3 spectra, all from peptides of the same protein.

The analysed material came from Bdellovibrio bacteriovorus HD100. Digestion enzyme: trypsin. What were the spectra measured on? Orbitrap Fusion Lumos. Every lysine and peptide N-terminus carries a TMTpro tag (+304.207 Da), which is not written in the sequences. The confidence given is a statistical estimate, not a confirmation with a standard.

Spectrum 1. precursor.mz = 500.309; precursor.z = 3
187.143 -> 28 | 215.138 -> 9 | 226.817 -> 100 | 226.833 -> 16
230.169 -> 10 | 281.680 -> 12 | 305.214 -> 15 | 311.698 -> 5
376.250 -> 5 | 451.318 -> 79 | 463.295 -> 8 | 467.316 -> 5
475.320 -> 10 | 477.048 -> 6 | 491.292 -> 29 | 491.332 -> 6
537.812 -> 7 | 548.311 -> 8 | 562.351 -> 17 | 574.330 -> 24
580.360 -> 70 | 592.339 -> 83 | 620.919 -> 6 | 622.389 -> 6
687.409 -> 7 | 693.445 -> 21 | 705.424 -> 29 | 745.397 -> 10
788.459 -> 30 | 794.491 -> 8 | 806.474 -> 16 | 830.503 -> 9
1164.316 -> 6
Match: WTLTLEK - secure
Fragment annotation:
| m/z | ion |
|---|---|
| 451.318 | y1 |
| 580.360 | y2 |
| 693.445 | y3 |
| 794.491 | y4 |
| 491.292 | b1 |
| 592.339 | b2 |
| 705.424 | b3 |
| 806.474 | b4 |
| 562.351 | y2-H2O |
| 281.680 | y2-H2O++ |
| 574.330 | b2-H2O |
| 687.409 | b3-H2O |
| 788.459 | b4-H2O |
| 463.295 | a1 |
| 187.143 | int(TL-CO) |
| 215.138 | int(TL) |
| 305.214 | cleaved tag |

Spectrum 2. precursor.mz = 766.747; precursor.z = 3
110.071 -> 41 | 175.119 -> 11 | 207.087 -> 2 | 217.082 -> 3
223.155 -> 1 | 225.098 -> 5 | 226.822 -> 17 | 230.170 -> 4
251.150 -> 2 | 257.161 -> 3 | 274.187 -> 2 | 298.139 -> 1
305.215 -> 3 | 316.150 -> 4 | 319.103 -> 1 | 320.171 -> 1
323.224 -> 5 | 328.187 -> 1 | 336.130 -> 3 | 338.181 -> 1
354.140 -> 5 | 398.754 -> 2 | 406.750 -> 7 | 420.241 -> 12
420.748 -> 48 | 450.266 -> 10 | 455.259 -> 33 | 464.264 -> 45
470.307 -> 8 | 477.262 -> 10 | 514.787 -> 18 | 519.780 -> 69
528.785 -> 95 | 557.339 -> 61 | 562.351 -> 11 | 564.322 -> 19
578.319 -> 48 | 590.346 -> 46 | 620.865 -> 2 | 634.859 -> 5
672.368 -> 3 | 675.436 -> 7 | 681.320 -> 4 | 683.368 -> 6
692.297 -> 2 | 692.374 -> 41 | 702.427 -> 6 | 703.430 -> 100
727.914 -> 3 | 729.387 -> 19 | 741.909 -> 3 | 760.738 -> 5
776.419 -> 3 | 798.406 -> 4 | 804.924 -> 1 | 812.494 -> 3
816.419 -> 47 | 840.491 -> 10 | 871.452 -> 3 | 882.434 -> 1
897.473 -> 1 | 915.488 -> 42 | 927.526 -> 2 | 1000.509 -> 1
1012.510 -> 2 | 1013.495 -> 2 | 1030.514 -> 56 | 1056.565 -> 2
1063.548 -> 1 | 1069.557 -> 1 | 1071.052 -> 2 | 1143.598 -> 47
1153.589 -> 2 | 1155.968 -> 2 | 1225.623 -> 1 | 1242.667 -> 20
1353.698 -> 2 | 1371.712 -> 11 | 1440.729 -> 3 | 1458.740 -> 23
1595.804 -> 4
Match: DGILHSEVIDVSGDSPVVR - secure
Fragment annotation:
| m/z | ion |
|---|---|
| 175.119 | y1 |
| 274.187 | y2 |
| 470.307 | y4 |
| 557.339 | y5 |
| 672.368 | y6 |
| 729.387 | y7 |
| 816.419 | y8 |
| 915.488 | y9 |
| 1030.514 | y10 |
| 1143.598 | y11 |
| 1242.667 | y12 |
| 1371.712 | y13 |
| 1458.740 | y14 |
| 1595.804 | y15 |
| 798.406 | y15++ |
| 420.241 | b1 |
| 477.262 | b2 |
| 590.346 | b3 |
| 703.430 | b4 |
| 840.491 | b5 |
| 420.748 | b5++ |
| 927.526 | b6 |
| 464.264 | b6++ |
| 1056.565 | b7 |
| 528.785 | b7++ |
| 578.319 | b8++ |
| 634.859 | b9++ |
| 692.374 | b10++ |
| 741.909 | b11++ |
| 871.452 | b14++ |
| 257.161 | y2-NH3 |
| 897.473 | y9-H2O |
| 1012.510 | y10-H2O |
| 1013.495 | y10-NH3 |
| 1353.698 | y13-H2O |
| 1440.729 | y14-H2O |
| 455.259 | b6-H2O++ |
| 519.780 | b7-H2O++ |
| 683.368 | b10-H2O++ |
| 776.419 | b12-H2O++ |
| 804.924 | b13-H2O++ |
| 562.351 | a3 |
| 675.436 | a4 |
| 812.494 | a5 |
| 760.738 | precursor-H2O+++ |
| 207.087 | int(HS-H2O) |
| 217.082 | int(SE) |
| 223.155 | int(LH-CO) |
| 225.098 | int(HS) |
| 251.150 | int(LH) |
| 298.139 | int(SEV-H2O) |
| 316.150 | int(SEV) |
| 320.171 | int(LHS-H2O) |
| 328.187 | int(VID) |
| 336.130 | int(HSE-H2O) |
| 338.181 | int(LHS) |
| 354.140 | int(HSE) |
| 110.071 | Imm-H |
| 305.215 | cleaved tag |

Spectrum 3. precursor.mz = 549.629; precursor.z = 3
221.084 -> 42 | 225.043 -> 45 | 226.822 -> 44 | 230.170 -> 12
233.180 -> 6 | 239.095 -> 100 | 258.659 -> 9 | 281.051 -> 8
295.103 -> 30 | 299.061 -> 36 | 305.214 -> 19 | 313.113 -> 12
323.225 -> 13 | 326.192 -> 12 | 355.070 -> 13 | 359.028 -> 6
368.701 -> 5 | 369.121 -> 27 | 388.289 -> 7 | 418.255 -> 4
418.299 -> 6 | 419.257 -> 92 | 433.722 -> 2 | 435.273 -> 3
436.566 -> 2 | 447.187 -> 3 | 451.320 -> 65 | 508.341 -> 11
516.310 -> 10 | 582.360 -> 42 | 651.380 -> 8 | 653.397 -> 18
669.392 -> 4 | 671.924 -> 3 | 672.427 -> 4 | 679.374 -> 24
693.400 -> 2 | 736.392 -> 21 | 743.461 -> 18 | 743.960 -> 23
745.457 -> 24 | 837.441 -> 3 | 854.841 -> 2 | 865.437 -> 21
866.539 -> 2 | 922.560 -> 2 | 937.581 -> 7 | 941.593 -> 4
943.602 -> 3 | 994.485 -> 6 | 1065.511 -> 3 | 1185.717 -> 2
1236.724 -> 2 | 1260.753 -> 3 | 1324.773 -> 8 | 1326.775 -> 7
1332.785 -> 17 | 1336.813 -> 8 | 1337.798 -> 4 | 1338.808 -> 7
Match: NPYGEEAMK - secure
Fragment annotation:
| m/z | ion |
|---|---|
| 451.320 | y1 |
| 582.360 | y2 |
| 653.397 | y3 |
| 419.257 | b1 |
| 516.310 | b2 |
| 679.374 | b3 |
| 736.392 | b4 |
| 865.437 | b5 |
| 994.485 | b6 |
| 1065.511 | b7 |
| 651.380 | a3 |
| 837.441 | a5 |
| 447.187 | int(PYGE) |
| 305.214 | cleaved tag |

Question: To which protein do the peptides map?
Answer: Putative lipoprotein (Bd0296, Q6MR05).